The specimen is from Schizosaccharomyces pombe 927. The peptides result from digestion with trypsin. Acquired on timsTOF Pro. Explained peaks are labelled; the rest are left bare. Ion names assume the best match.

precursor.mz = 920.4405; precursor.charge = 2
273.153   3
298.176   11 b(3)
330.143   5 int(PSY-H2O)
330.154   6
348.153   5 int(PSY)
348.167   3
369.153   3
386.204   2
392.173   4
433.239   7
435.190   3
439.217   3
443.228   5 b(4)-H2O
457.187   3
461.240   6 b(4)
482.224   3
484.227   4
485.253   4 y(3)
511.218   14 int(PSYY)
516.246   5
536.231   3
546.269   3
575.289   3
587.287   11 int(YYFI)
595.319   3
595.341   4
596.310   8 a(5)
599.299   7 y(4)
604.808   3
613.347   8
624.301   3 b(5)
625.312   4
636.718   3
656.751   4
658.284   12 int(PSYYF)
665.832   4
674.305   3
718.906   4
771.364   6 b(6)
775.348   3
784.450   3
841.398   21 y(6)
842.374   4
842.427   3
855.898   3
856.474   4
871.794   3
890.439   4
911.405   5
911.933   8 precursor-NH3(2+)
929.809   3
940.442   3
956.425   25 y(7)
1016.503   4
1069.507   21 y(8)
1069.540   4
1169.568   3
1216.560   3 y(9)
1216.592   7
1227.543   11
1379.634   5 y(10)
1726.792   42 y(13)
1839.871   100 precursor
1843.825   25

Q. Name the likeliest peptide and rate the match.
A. IPSYYFIDNQNFYR - 99%

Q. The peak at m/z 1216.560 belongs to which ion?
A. m/z 1216.560 is labelled y(9), which refers to the last 9 residues (FIDNQNFYR), charge 1+.